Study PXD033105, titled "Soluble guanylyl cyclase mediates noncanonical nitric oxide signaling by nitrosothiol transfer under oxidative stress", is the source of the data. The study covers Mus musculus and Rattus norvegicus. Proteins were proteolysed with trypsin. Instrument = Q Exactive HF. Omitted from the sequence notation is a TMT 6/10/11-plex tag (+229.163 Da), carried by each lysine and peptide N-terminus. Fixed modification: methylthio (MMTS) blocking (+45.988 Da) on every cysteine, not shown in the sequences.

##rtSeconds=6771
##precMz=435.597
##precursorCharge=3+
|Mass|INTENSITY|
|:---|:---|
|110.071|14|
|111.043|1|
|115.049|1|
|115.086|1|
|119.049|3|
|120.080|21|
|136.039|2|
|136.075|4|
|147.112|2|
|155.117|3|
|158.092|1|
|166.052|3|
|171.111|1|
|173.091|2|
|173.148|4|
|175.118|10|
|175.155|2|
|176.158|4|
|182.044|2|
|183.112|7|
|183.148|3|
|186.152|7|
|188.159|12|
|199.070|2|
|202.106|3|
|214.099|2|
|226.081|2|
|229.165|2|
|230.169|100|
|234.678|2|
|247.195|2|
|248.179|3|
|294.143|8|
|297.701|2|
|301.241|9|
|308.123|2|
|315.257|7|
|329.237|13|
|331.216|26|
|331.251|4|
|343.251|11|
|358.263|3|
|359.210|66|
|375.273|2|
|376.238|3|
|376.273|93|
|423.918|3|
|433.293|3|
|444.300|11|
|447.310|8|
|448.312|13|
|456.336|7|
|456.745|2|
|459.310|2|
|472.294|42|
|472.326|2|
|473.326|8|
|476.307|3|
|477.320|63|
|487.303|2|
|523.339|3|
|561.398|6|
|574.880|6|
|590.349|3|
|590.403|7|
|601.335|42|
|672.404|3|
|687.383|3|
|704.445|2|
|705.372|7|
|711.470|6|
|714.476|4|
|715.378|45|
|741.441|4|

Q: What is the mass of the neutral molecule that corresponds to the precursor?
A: 1303.769 Da, where the mass equals 3 times (m/z − 1.00728).

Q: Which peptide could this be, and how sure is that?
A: EIENLTK - near certain, 98%

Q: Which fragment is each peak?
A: 230.17 -> whole tag, 331.22 -> a1, 358.26 -> y1-H2O, 359.21 -> b1, 376.27 -> y1, 444.30 -> a2, 459.31 -> y2-H2O, 472.29 -> b2, 477.32 -> y2, 590.40 -> y3, 601.34 -> b3, 687.38 -> a4, 704.45 -> y4, 715.38 -> b4

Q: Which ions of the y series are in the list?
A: y1, y2, y3 and y4.